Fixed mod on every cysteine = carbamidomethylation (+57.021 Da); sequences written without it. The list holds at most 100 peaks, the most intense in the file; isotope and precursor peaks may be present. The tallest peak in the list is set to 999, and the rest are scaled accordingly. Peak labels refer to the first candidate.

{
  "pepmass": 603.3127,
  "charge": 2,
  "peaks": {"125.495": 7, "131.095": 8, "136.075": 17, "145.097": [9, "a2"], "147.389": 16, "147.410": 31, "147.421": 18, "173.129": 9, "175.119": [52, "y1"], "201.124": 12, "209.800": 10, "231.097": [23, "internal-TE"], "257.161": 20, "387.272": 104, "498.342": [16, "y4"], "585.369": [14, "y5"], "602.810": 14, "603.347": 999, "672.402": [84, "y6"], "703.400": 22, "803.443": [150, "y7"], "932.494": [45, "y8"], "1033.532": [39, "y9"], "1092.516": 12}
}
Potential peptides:
* ATTEMSSPLLR (near certain, 99%)
PTMs: none
Formula: C50H88N14O18S
Explained intensity: 25%
Cleavages seen: 7 of 10
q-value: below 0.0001
Neutral mass: 1204.611 Da

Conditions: Species in the dataset: Spodoptera frugiperda and Trichoplusia ni. Recorded for this sample: strain: High Five; material: cells; extract: tryptic peptides, high pH reversed-phase prefractionated; method: MaxQuant Andromeda peak list, HCD FTMS. Digestion: trypsin. Multiply charged fragments may be listed at their singly charged m/z, since the data were charge-deconvoluted.